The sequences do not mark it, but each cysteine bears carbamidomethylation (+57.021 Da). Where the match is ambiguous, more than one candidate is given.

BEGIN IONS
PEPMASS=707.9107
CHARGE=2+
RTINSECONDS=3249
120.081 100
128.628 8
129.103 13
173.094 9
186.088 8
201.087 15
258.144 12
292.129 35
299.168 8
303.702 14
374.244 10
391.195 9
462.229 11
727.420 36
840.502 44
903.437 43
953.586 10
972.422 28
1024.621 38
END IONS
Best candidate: SGFVAILGRPNVGK (0.90)
Modifications: none
Chemical formula: C64H107N19O17
Explained intensity: 66%
Bonds covered: 5 of 13
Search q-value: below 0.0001
From protein: GTPase Era (era, P37214)
Species: Streptococcus mutans
Observed mass: 1413.807 Da
Order not shown by the fragments: S1-F3, G8-K14
Fragment matches: 120.081 = immonium F, 129.103 = y1-H2O, 292.129 = b3, 391.195 = b4, 462.229 = b5, 727.420 = y7, 840.502 = y8, 953.586 = y9, 1024.621 = y10

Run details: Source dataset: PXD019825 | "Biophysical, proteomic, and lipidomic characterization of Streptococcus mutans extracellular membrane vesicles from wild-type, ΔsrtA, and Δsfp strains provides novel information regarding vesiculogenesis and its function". The biological material was derived from Streptococcus mutans serotype C. The sample: material: cytoplasmic membrane; medium: Terleckyj defined medium; genotype: sfp deletion. The digest was prepared with trypsin. Which instrument? Q Exactive HF.